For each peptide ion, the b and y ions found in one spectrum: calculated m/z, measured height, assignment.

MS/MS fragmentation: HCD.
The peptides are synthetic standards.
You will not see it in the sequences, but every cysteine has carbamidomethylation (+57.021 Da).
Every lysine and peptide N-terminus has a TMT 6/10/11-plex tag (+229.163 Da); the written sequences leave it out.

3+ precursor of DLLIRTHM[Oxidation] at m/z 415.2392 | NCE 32
166.053,0.40 y1;
303.112,0.04 y2;
337.176,0.01 y5²⁺;
345.197,0.61 b1;
404.160,0.03 y3;
420.779,0.50 b5²⁺;
450.260,0.03 y7²⁺;
458.281,1.00 b2;
471.303,0.37 b6²⁺;
539.832,0.89 b7²⁺;
560.261,0.10 y4;
571.365,0.61 b3;
673.345,0.13 y5;
684.449,0.15 b4;
786.429,0.03 y6;
840.550,0.01 b5;
941.598,0.06 b6

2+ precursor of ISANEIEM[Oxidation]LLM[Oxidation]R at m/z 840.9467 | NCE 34
175.119,0.46 y1;
322.154,0.04 y2;
343.254,1.00 b1;
430.286,0.29 b2;
435.238,0.03 y3;
501.323,0.17 b3;
548.323,0.03 y4;
615.366,0.14 b4;
695.358,0.04 y5;
744.409,0.37 b5;
824.400,0.03 y6;
857.493,0.17 b6;
937.485,0.01 y7;
986.536,0.18 b7;
1133.571,0.05 b8;
1180.570,0.01 y9;
1246.655,0.03 b9;
1338.639,0.03 y11;
1359.739,0.02 b10

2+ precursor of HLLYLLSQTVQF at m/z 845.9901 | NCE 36
166.086,0.15 y1;
294.145,0.18 y2;
367.229,0.24 b1;
480.313,0.35 b2;
491.818,0.13 b6²⁺;
535.334,0.12 b7²⁺;
593.397,0.59 b3;
649.887,0.05 b9²⁺;
756.461,0.94 b4;
869.545,1.00 b5;
982.629,0.65 b6;
1069.661,0.14 b7;
1197.719,0.08 b8;
1298.767,0.04 b9

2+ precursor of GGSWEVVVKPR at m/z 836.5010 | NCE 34
175.119,0.26 y1;
272.172,0.69 y2;
287.192,0.53 b1;
344.213,0.27 b2;
431.245,0.51 b3;
617.324,0.33 b4;
629.430,0.27 y3;
700.919,0.91 b9²⁺;
728.498,0.41 y4;
746.367,1.00 b5;
845.435,0.62 b6;
926.635,0.70 y6;
944.504,0.42 b7;
1043.572,0.29 b8;
1055.677,0.33 y7;
1241.757,0.25 y8;
1328.789,0.15 y9;
1385.810,0.19 y10;
1400.830,0.20 b9

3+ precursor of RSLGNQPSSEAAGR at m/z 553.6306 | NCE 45
175.119,0.96 y1;
193.639,0.18 b1²⁺;
232.140,0.23 y2;
237.155,0.14 b2²⁺;
303.178,0.27 y3;
322.208,0.11 b4²⁺;
374.215,0.88 y4;
379.230,0.35 b5²⁺;
386.271,0.17 b1;
443.259,0.32 b6²⁺;
503.257,0.21 y5;
535.301,0.17 b8²⁺;
578.817,0.15 b9²⁺;
590.289,0.45 y6;
677.321,1.00 y7;
757.452,0.53 b5;
774.374,0.98 y8;
902.433,0.11 y9

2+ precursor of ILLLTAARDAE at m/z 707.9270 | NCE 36
148.060,0.10 y1;
219.098,0.08 y2;
334.124,0.04 y3;
343.254,1.00 b1;
456.338,0.69 b2;
490.226,0.05 y4;
541.368,0.24 b8²⁺;
561.263,0.08 y5;
569.422,0.57 b3;
598.882,0.70 b9²⁺;
632.300,0.13 y6;
634.400,0.17 b10²⁺;
682.506,0.40 b4;
733.348,0.33 y7;
783.554,0.23 b5;
846.432,0.35 y8;
854.591,0.12 b6;
925.628,0.10 b7;
959.516,0.33 y9;
1072.600,0.58 y10